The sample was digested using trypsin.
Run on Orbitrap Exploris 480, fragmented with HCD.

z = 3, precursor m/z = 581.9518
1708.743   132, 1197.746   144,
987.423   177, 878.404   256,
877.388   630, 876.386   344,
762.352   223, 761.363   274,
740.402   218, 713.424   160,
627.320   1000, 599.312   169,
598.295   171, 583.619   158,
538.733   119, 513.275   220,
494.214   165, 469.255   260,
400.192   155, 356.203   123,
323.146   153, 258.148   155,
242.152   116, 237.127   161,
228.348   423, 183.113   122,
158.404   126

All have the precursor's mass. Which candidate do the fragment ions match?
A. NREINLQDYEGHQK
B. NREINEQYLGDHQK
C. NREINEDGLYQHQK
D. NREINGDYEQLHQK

Option A, NREINLQDYEGHQK. In terms of matched b and y ions, the counts are 8 for A, 3 for B, 3 for C and 3 for D.

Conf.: very high, 99%
Peak annotations: {"y2-NH3+": 258.148, "int GHQ": 323.146, "b3+": 400.192, "y4+": 469.255, "y8-NH3++": 494.214, "b4+": 513.275, "y5+": 598.295, "b5+": 627.320, "b6+": 740.402, "y6+": 761.363, "y7+": 876.386, "y8-NH3+": 987.423}